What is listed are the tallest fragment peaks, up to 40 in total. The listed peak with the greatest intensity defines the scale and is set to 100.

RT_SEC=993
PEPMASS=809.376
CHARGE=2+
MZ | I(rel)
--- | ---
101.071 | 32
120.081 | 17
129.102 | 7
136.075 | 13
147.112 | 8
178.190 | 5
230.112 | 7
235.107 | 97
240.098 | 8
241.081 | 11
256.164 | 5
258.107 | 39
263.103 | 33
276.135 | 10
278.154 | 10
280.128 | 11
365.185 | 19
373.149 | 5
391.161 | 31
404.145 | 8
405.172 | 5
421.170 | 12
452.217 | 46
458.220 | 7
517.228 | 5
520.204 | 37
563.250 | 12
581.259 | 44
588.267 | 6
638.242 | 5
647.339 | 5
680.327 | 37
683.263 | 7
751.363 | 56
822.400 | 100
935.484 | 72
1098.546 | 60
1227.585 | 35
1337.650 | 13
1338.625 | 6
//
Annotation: 147.112 (y1), 278.154 (y2), 365.185 (y3), 452.217 (y4), 581.259 (y5), 680.327 (y6), 751.363 (y7), 822.400 (y8), 935.484 (y9), 1098.546 (y10), 1227.585 (y11), 263.103 (b2), 391.161 (b3), 520.204 (b4), 683.263 (b5), 129.102 (y1-H2O), 563.250 (y5-H2O), 1337.650 (y12-H2O), 1338.625 (y12-NH3), 373.149 (b3-H2O), 235.107 (a2), 230.112 (int. QE-CO), 240.098 (int. QE-H2O), 256.164 (int. LAA), 258.107 (int. QE), 276.135 (int. FQ), 421.170 (int. QEY), 101.071 (immonium Q), 120.081 (immonium F), 136.075 (immonium Y)
Top candidate: DFQEYLAAVESSMK
How sure: 0.99
Chemical formula: C71H108N16O25S
Calculated mass: 1616.7392 Da
Intensity explained: 93%

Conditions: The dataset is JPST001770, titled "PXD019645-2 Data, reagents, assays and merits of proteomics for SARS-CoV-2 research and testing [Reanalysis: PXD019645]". The enzyme used for digestion was trypsin. Analysis was carried out on Orbitrap Fusion Lumos.